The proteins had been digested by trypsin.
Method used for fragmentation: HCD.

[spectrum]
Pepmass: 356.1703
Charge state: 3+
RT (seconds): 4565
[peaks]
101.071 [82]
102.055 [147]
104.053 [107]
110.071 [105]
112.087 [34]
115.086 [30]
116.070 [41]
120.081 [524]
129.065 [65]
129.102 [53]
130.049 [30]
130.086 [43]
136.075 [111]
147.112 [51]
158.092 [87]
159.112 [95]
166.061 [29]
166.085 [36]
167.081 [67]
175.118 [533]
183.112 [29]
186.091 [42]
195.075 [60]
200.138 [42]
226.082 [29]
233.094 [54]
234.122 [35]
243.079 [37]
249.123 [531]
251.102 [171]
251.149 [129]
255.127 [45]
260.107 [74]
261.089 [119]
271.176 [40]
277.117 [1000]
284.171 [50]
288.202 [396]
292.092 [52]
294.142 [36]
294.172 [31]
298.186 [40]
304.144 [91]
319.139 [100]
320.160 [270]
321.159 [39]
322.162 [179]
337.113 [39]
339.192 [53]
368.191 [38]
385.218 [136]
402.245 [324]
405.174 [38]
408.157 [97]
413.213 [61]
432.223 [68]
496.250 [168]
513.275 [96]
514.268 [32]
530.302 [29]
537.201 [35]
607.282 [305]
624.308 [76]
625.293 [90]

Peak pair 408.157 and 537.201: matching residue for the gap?
The gap is 129.044, which matches glutamate (E), residue mass 129.043.

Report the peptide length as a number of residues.
A total of 8 residues.

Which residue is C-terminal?
Arginine, R.

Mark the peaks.
101.071: imm Q | 102.055: imm E | 104.053: imm M | 112.087: imm R-NH3 | 120.081: imm F | 158.092: y1-NH3 | 175.118: y1 | 233.094: internal-EM-CO | 243.079: internal-EM-H2O | 249.123: a2 | 261.089: internal-EM | 271.176: y2-NH3 | 277.117: b2 | 288.202: y2 | 385.218: y3-NH3 | 402.245: y3 | 408.157: b3 | 513.275: y4-NH3 | 530.302: y4 | 537.201: b4

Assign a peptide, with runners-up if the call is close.
  FEMEQNLR | 99%

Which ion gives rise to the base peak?
m/z 277.117 is identified as b2, representing the first 2 residues (FE), charge 1+.

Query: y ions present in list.
y1, y2, y3 and y4.

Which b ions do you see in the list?
b2, b3 and b4.

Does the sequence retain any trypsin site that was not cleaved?
Missed cleavages: none.